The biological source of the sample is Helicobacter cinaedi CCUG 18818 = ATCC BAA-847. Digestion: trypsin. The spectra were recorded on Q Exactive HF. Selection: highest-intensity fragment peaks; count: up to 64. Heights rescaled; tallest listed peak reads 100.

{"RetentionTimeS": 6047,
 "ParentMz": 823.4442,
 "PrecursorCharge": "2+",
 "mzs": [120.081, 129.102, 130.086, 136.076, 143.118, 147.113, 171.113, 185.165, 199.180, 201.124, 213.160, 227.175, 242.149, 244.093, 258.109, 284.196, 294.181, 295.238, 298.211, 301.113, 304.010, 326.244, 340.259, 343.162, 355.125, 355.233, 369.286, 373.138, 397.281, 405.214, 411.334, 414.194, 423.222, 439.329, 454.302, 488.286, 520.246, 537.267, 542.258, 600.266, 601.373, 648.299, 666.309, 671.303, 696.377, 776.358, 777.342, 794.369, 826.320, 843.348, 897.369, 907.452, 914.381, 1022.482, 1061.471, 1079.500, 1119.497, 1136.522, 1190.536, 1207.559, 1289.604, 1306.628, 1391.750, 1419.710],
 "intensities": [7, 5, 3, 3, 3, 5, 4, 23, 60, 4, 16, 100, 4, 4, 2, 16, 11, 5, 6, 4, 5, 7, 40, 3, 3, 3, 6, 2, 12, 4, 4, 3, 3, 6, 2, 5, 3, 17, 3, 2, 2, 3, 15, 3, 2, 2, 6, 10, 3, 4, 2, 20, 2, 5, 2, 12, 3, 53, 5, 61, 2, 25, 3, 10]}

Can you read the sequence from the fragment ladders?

Precursor record: m/z 823.4442 | charge 2+ | neutral mass 1644.874 Da.

y ladder, read from the C-terminal end, beginning with water plus a proton (19.018):
y1 147.113: +128.095 = K
y2 294.181: +147.068 = F
y3 423.222: +129.041 = E
y4 537.267: +114.045 = N
y5 666.309: +129.042 = E
y6 794.369: +128.060 = Q
y7 907.452: +113.083 = L/I
y8 1022.482: +115.030 = D
y9 1079.500: +57.018 = G
y10 1136.522: +57.022 = G
y11 1207.559: +71.037 = A
y12 1306.628: +99.069 = V
y13 1419.710: +113.082 = L/I
Difference between MH+ and the last y ion: 226.17 = perhaps L/I + L/I

b ions, from the N-terminus, starting at a proton (1.007):
b2 227.175: +226.168 = perhaps L/I + L/I
b3 340.259: +113.084 = L/I
b4 439.329: +99.070 = V

Partial sequence: [226.168]LVAGGDLQENEFK. Any L could be I.

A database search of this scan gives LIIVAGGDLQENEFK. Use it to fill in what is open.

LI weighs 226.168, for the gap of 226.168.
Whole peptide: calculated 1644.872 Da, measured 1644.874.

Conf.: 99%
Peaks accounted for:
  120.081 imm. F
  129.102 y1-H2O
  130.086 y1-NH3
  143.118 int VA-CO
  147.113 y1
  171.113 int VA
  185.165 int IV-CO
  199.180 a2
  213.160 int IV
  227.175 b2
  242.149 int LQ
  244.093 int EN
  258.109 int QE
  284.196 int IVA
  294.181 y2
  301.113 int AGGD
  326.244 int IIV
  340.259 b3
  343.162 int GGDL
  355.125 int ENE-H2O
  373.138 int ENE
  397.281 int IIVA
  405.214 y3-H2O
  411.334 a4
  423.222 y3
  439.329 b4
  537.267 y4
  648.299 y5-H2O
  666.309 y5
  776.358 y6-H2O
  777.342 y6-NH3
  794.369 y6
  907.452 y7
  1022.482 y8
  1079.500 y9
  1119.497 y10-NH3
  1136.522 y10
  1190.536 y11-NH3
  1207.559 y11
  1289.604 y12-NH3
  1306.628 y12
  1419.710 y13